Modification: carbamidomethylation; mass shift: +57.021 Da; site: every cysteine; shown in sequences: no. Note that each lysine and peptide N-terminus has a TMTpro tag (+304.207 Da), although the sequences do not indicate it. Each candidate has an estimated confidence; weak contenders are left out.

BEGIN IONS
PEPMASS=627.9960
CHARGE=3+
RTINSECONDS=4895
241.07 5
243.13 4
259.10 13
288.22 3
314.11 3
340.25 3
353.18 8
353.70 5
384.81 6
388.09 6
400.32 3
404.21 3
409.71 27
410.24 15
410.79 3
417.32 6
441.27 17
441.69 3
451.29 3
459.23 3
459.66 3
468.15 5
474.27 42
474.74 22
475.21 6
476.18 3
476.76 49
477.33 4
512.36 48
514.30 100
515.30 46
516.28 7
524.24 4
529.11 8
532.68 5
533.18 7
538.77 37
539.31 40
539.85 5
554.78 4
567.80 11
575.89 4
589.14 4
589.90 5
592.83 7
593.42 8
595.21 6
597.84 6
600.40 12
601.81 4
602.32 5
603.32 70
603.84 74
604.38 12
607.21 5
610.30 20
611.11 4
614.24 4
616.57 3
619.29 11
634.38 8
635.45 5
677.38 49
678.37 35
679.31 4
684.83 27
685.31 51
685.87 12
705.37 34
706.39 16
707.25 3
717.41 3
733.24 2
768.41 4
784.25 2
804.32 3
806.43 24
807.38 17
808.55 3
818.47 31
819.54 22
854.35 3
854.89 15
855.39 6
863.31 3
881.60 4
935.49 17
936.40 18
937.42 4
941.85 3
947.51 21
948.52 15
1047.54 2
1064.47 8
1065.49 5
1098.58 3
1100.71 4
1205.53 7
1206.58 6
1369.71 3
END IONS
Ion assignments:
y2	288.22
y3	417.32
y4	514.30
y5	677.38
y6	806.43
y7	935.49
y8	1064.47
b3	634.38
b4	705.37
b5	818.47
b5^2+	409.71
b6	947.51
b6^2+	474.27
b7^2+	538.77
b8	1205.53
b8^2+	603.32
b9^2+	685.31
b12^2+	854.89
a2	477.33
y4 M+1	515.30
b4 M+1	706.39
b6 M+1	948.52
y8 M+1	1065.49
b8 M+1	1206.58
Best match: SLEALEEEYPELR - 0.99
Molecular formula: C77[13C]7H133N17[15N]2O29
Precursor error: -1.6 ppm
Bonds covered: 10 of 12
Organism: Streptomyces formicae
Stretches of unproven order: S1-E3

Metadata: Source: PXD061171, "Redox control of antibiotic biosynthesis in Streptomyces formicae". The biological source of the sample is Streptomyces formicae. Recorded for this sample: material: whole-cell biomass; medium: SFM agar; time: 5 days growth. enzyme=trypsin. Instrument used: Orbitrap Eclipse. Fragmentation used: CID. Fragments were measured at unit resolution, so match them within 0.5 m/z.